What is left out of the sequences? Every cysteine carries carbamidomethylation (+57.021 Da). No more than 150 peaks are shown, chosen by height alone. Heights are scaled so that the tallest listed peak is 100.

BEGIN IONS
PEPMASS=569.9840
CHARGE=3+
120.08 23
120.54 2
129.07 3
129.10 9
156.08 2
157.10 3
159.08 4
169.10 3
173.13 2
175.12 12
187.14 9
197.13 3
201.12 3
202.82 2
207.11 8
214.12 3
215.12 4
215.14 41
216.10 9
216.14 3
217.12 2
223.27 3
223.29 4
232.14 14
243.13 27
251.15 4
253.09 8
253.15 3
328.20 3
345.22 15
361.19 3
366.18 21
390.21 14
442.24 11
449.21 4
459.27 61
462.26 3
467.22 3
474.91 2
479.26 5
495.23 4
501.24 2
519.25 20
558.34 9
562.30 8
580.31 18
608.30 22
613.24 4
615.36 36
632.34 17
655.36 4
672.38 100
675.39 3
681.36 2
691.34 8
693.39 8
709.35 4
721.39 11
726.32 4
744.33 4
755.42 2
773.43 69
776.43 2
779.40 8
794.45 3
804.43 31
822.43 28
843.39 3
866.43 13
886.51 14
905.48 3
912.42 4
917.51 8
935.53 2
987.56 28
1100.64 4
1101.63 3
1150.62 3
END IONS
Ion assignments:
* 175.12 = y1
* 232.14 = y2
* 345.22 = y3
* 459.27 = y4
* 558.34 = y5
* 615.36 = y6
* 672.38 = y7
* 773.43 = y8
* 886.51 = y9
* 987.56 = y10
* 1100.64 = y11
* 243.13 = b2
* 608.30 = b5
* 721.39 = b6
* 361.19 = b6 2+
* 822.43 = b7
* 935.53 = b8
* 1150.62 = b11
* 328.20 = y3-NH3
* 442.24 = y4-NH3
* 655.36 = y7-NH3
* 755.42 = y8-H2O
* 804.43 = b7-H2O
* 917.51 = b8-H2O
* 215.14 = a2
* 580.31 = a5
* 693.39 = a6
* 129.10 = internal GV-CO
* 157.10 = internal GV
* 159.08 = internal TG
* 214.12 = internal VN
* 216.10 = internal TGG
* 251.15 = internal HL
* 253.09 = internal DH
* 366.18 = internal LDH
* 467.22 = internal DHLT
* 479.26 = internal LDHL
* 216.14 = a2 13C
Top candidate: IELDHLTITGGVNLGR
Assignment confidence: confident
Modified residues: none | Chemical formula: C74H126N22O24 | Theoretical neutral mass: 1706.9315 Da | Precursor mass error: -0.8 ppm | Matched intensity: 75% | Backbone bonds with an ion: 12 of 15 | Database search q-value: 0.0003 | Observed mass: 1706.930 Da | Termini: one end was not made by the enzyme | Order not shown by the fragments: I1-E2, L3-H5

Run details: Species sampled: Verticillium dahliae JR2. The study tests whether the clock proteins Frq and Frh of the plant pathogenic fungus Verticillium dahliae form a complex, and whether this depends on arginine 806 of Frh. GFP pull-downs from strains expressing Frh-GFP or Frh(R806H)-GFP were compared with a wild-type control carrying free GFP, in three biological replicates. Experimental condition: strain: JR2; material: mycelium; medium: simulated xylem medium; time: 2 days; extract: GFP pull-down eluate. enzyme=trypsin. What were the spectra measured on? Q Exactive HF. The peak lists were processed by MaxQuant, which moves fragments of known charge to their 1+ m/z.